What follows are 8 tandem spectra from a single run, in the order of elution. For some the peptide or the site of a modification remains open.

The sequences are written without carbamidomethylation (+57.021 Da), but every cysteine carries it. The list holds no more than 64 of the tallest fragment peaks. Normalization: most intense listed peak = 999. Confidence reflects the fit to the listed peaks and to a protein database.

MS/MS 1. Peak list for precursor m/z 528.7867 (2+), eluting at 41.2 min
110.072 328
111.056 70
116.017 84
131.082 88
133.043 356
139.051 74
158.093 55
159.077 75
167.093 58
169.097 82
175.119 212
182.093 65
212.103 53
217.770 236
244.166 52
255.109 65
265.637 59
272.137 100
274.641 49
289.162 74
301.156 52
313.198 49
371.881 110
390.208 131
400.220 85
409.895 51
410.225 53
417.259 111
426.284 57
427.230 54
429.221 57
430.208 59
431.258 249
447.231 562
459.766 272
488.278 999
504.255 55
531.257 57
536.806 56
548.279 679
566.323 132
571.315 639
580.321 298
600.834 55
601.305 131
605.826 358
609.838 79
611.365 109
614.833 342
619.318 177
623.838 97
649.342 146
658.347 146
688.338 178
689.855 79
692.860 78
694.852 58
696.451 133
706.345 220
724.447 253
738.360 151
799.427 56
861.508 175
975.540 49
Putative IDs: unknown
Precursor neutral mass: 1055.559 Da

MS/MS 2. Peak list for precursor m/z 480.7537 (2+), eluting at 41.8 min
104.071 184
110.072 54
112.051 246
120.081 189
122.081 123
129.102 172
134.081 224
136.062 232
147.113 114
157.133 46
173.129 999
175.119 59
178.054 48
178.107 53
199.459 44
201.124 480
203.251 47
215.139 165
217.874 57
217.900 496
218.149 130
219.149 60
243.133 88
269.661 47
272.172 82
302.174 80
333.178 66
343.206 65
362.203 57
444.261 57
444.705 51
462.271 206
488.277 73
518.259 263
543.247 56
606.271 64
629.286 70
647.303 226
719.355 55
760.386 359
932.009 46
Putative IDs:
1. SLLEGQDAK [highly likely, 95%]
Modified residues: none
Elemental formula: C40H69N11O16
Mass error: +0.5 ppm
Matched intensity: 50%
Bond coverage: 6 of 8
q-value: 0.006
Precursor neutral mass: 959.493 Da
Order not shown by the fragments: S1-L2, G5-Q6
Assigned peaks:
y1-H2O	129.102
y1	147.113
a2	173.129
b2	201.124
int(LE-CO)	215.139
y2	218.149
int(LE)	243.133
y3	333.178
y5	518.259
y6-H2O	629.286
y6	647.303
y7	760.386

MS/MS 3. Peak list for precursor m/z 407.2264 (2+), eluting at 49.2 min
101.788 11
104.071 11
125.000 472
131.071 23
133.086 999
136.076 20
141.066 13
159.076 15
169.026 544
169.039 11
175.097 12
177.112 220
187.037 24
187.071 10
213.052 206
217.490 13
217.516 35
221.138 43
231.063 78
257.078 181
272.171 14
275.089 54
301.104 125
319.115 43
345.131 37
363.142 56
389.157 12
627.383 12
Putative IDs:
1. GEEIIPR [about even, 45%]
2. GEELLPR [about even, 45%]
Mass alone cannot separate the I and L versions.
Precursor neutral mass: 812.438 Da
Assigned peaks, taking the likeliest candidate:
a2	159.076
b2	187.071
y2	272.171
y5	627.383

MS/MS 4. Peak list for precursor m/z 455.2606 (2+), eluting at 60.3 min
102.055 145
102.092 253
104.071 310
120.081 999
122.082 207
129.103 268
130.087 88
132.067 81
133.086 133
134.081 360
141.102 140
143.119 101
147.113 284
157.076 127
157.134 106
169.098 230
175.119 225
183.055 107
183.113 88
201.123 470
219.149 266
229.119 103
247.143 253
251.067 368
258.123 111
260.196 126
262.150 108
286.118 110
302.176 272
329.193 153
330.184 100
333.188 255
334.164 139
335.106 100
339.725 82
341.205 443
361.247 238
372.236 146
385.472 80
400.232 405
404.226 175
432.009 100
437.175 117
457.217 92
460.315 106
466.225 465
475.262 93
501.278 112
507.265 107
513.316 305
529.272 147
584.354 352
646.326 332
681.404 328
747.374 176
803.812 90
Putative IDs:
1. DLPAIQPR [more likely than not, 80%]
Precursor neutral mass: 908.507 Da
Assigned peaks:
y1	175.119
a2	201.123
b2	229.119
y6++	341.205
y3	400.232
y4	513.316
y5	584.354
y6	681.404

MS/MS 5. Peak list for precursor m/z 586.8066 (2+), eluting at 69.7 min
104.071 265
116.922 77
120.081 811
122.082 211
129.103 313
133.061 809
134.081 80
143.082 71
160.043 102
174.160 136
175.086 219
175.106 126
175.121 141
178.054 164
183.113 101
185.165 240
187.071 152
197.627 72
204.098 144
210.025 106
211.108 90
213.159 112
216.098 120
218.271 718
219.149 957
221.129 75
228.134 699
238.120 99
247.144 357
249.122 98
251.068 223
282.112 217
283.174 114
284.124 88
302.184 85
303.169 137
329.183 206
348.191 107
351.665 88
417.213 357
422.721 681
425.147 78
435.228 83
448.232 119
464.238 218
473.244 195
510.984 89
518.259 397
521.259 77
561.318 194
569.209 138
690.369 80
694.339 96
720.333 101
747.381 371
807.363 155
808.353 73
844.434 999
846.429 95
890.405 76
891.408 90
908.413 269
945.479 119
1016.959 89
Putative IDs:
1. LNTPGELCIR [almost certain, 99%]
Modified residues: only the fixed ones
Elemental formula: C49H85N15O16S
Mass error: -2.8 ppm
Matched intensity: 30%
Bond coverage: 6 of 9
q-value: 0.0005
Organism: Homo sapiens
Precursor neutral mass: 1171.599 Da
Order not shown by the fragments: L1-N2, G5-E6, C8-I9
Assigned peaks:
y1	175.121
b2-NH3	211.108
b2	228.134
int(PGE)	284.124
b3	329.183
y7++	422.721
y3	448.232
y8-H2O++	464.238
y8++	473.244
y9-H2O++	521.259
y4	561.318
y6	747.381
y7	844.434
y8	945.479

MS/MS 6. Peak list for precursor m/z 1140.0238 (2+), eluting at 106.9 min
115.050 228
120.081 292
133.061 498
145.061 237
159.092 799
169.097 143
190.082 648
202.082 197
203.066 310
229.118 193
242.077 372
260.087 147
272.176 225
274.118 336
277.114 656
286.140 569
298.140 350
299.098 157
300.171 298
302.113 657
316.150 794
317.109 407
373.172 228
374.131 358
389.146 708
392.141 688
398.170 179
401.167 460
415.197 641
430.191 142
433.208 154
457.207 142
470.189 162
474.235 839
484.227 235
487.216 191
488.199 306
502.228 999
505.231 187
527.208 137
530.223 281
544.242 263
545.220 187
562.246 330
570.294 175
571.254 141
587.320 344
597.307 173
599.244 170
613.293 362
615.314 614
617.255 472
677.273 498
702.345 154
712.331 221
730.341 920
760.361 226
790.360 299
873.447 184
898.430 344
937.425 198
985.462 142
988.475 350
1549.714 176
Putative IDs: no confident match
Precursor neutral mass: 2278.033 Da

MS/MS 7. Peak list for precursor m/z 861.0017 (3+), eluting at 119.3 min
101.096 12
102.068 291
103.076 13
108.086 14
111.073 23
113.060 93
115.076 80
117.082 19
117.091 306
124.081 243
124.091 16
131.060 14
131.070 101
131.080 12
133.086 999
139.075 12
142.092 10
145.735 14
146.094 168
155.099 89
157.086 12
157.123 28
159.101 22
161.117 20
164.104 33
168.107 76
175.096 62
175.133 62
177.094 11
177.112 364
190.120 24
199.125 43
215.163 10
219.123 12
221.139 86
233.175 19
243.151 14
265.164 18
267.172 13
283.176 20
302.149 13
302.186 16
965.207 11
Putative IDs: none found
Precursor neutral mass: 2579.983 Da

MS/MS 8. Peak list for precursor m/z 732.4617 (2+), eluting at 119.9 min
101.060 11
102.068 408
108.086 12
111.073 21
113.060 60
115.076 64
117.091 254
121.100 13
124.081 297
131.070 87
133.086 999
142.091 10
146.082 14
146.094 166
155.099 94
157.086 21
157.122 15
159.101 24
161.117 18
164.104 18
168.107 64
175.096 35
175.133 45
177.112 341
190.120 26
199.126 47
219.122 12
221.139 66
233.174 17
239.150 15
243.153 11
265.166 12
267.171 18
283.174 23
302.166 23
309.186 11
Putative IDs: not identified
Precursor neutral mass: 1462.909 Da

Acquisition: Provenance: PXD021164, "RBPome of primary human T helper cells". Origin (species): Homo sapiens. Sample conditions: material: CD4+ T helper cells (TH0 culture); treatment: no UV crosslinking; extract: oligo-dT RNA interactome capture eluate, RNase treated. Digestion enzyme: trypsin. The fragmentation method was HCD, and the measurements were made on Q Exactive HF.